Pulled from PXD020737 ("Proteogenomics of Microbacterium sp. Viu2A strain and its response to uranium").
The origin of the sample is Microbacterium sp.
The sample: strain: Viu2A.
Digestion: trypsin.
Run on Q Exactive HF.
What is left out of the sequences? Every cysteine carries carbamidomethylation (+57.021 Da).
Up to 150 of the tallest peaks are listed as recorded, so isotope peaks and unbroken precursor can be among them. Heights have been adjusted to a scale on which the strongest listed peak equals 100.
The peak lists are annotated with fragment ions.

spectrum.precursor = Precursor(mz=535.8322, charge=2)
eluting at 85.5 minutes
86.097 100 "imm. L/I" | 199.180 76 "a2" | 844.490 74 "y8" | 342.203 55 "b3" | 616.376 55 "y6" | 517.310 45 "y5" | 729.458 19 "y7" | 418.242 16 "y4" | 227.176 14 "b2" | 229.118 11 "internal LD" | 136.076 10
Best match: LLDIVVSVGR [0.99]
PTMs: none | Formula: C48H87N13O14 | Monoisotopic mass: 1069.6495 Da | Error: +0.3 ppm | Explained intensity: 98% | Backbone bonds with an ion: 5 of 9 | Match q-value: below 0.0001 | Precursor neutral mass: 1069.650 Da | Order not shown by the fragments: S7-R10